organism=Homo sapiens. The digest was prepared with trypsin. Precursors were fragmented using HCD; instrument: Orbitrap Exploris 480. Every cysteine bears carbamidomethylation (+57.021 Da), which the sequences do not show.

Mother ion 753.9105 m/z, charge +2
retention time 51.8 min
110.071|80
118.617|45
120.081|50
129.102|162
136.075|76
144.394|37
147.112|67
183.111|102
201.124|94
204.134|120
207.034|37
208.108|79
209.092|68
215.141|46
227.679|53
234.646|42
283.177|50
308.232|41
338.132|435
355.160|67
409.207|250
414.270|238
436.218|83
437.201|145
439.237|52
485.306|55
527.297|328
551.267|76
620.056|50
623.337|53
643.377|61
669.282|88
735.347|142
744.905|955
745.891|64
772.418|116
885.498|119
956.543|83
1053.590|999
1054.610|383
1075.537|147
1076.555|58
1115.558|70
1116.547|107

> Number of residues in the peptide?
15 residues.

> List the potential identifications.
QPEVPALEASAPLGK - 0.99

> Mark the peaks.
129.102: y1-18 | 147.112: y1 | 204.134: y2 | 208.108: b2-18 | 209.092: b2-17 | 338.132: b3-17 | 355.160: b3 | 414.270: y4 | 436.218: b4-18 | 437.201: b4-17 | 485.306: y5 | 527.297: y11^2+ | 643.377: y7 | 744.905: precursor-18^2+ | 772.418: y8 | 885.498: y9 | 956.543: y10 | 1053.590: y11 | 1075.537: b11-18

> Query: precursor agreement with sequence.
The deviation from the calculated m/z of 753.9118 is -1.7 ppm.

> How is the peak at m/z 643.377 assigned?
m/z 643.377 is labelled y7, which refers to the last 7 residues (ASAPLGK), charge 1+.

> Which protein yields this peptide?
Putative monooxygenase p33MONOX (KIAA1191, Q96A73), residues 5 to 19.